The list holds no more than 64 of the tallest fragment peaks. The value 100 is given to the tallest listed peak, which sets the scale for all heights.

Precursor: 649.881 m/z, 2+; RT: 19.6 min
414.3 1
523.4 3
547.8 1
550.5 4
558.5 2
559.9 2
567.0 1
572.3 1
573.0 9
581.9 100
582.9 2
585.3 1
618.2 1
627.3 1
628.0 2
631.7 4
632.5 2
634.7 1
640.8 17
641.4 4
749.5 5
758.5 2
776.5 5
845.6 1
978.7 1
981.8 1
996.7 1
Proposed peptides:
- SVIGR[Label:13C(6)15N(4)]PETQR[Label:13C(6)15N(4)]K[Label:13C(6)15N(2)]: 55%
Measured neutral mass: 1297.747 Da
Peaks accounted for: 523.4 b5, 550.5 y4, 573.0 b10 2+, 640.8 p-H2O 2+, 749.5 b7, 776.5 y6

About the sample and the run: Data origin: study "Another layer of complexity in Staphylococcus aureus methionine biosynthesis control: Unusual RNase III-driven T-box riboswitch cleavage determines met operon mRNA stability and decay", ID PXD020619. The sample was obtained from Staphylococcus aureus subsp. aureus str. Newman. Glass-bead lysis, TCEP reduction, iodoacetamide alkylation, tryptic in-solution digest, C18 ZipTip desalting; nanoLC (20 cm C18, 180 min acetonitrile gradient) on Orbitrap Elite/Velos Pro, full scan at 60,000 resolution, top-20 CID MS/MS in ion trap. The sample was digested using trypsin. Spectra were acquired by CID fragmentation. Fragment tolerance: 0.5 m/z.